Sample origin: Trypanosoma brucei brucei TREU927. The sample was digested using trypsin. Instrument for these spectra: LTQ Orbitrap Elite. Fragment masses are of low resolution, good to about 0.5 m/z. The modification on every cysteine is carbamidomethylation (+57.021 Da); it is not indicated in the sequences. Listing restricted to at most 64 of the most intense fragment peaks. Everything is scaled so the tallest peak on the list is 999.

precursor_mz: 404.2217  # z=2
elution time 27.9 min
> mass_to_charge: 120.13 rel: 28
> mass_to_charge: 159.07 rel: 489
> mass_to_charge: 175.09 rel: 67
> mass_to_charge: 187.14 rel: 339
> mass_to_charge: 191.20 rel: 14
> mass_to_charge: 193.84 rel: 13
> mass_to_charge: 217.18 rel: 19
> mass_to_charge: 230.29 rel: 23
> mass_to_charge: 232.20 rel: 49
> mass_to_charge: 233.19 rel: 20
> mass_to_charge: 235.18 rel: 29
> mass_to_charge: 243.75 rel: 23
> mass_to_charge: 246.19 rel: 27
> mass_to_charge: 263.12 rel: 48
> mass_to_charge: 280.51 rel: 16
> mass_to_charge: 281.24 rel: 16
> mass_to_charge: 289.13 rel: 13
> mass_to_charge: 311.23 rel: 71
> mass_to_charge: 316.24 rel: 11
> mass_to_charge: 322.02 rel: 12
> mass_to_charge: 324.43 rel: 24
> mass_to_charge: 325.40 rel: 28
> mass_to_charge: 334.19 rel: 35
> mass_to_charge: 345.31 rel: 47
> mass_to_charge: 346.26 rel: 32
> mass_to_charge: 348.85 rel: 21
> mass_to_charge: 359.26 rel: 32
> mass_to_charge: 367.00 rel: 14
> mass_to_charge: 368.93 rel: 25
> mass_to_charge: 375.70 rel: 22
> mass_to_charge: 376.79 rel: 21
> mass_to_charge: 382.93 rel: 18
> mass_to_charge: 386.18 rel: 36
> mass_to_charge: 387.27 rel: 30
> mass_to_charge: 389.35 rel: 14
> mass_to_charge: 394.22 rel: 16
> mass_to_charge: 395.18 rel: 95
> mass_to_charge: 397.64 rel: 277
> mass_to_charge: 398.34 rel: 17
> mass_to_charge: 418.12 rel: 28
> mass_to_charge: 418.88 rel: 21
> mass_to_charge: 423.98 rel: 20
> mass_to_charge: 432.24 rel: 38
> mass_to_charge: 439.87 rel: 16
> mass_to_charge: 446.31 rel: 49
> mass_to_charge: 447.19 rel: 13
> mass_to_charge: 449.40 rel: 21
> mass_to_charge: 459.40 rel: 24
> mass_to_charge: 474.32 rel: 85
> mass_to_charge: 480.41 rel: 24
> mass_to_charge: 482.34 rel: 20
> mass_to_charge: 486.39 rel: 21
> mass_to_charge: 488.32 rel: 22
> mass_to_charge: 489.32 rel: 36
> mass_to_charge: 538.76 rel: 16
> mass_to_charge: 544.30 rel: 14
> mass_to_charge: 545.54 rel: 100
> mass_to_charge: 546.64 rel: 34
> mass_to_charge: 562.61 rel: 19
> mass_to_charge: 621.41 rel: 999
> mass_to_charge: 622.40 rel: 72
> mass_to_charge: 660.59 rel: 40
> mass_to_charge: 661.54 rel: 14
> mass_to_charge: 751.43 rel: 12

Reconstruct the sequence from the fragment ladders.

The precursor m/z of 404.2217 at charge 2+ translates to a neutral mass of 806.429 Da.

y series from the C-terminal end, starting value H2O + H+ (19.018):
y1 175.09: +156.07 = R
y2 246.19: +71.10 = A
y3 359.26: +113.07 = L/I
y4 474.32: +115.06 = D
y5 621.41: +147.09 = F
From the last y ion to the whole peptide (MH+): 186.03 = maybe W, or A + D, or E + G, or S + V; order not shown

Series: b; read from: N-terminus; start: a proton (1.007):
b 187.14: +186.13 = maybe W, or A + D, or E + G, or S + V; order not shown
b 334.19: +147.05 = F

What the steps support is [gap 186.13]FDLAR; they leave the rest open. Read L as L or I.

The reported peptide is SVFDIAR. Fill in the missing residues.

SV weighs 186.100, for the gap of 186.13.
Whole peptide: calculated 806.429 Da, measured 806.429.

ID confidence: very high, 98%
Ion assignments:
621.41  y5
159.07  a2
187.14  b2
395.18  p-18(2+)
474.32  y4
622.40  y5 iso1
311.23  y5(2+)
175.09  y1
334.19  b3
359.26  y3
120.13  Imm-F
246.19  y2